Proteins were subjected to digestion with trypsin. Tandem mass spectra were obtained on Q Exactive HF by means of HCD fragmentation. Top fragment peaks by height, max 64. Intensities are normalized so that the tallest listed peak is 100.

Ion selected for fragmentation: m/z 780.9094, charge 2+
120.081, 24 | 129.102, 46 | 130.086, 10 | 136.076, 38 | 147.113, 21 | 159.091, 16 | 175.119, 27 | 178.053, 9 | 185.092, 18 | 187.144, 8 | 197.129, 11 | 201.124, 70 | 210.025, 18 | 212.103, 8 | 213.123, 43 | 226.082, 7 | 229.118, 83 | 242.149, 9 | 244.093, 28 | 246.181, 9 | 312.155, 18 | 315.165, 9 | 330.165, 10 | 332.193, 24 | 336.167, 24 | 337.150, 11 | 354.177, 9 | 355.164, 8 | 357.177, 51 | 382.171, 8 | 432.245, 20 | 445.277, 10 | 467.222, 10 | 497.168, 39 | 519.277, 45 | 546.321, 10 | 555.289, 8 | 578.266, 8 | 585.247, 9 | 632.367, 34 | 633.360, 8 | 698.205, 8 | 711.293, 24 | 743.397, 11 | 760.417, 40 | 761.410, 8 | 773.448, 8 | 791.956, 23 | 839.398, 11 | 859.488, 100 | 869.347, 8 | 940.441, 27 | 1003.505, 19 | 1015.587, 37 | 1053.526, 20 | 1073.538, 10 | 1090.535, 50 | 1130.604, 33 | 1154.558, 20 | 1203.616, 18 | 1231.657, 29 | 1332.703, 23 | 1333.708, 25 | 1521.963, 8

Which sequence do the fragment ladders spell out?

The precursor ion at m/z 780.9094 carries charge 2+, so its neutral mass is 1559.804 Da.

The y ions, taken from the C-terminus, build up from water plus a proton (19.018):
y1 147.113: +128.095 = K
y2 246.181: +99.068 = V
y? 432.245: +186.064 = a mass that would fit W, or A + D, or E + G
y? 519.277: +87.032 = S
y? 632.367: +113.090 = L/I
y? 760.417: +128.050 = Q
y? 859.488: +99.071 = V
y? 1015.587: +156.099 = a mass that would fit R, or G + V
y? 1130.604: +115.017 = D
y? 1231.657: +101.053 = T
y? 1332.703: +101.046 = T
Last y ion to MH+: 228.11 = a mass that would fit D + L/I, or E + V, or M + P

The b ions, taken from the N-terminus, build up from a proton (1.007):
b2 229.118: +228.111 = a mass that would fit D + L/I, or E + V, or M + P
b3 330.165: +101.047 = T

Combined: {228.111}TTD{156.099}VQLS{186.064}VK. These steps give only the mass of each gap. L is written for L/I.

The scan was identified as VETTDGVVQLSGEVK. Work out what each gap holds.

The gap of 228.111 is VE, calculated 228.111.
The gap of 156.099 is GV, calculated 156.090.
The gap of 186.064 is GE, calculated 186.064.
Peptide mass: 1559.804 Da (calculated).

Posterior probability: 0.99
Ion assignments: 129.102 (y1-H2O) | 130.086 (y1-NH3) | 147.113 (y1) | 201.124 (a2) | 229.118 (b2) | 242.149 (int(QL)) | 246.181 (y2) | 312.155 (b3-H2O) | 330.165 (b3) | 432.245 (y4) | 519.277 (y5) | 585.247 (b6-H2O) | 632.367 (y6) | 743.397 (y7-NH3) | 760.417 (y7) | 859.488 (y8) | 1015.587 (y10) | 1130.604 (y11) | 1231.657 (y12) | 1332.703 (y13) | 1333.708 (y13 M+1)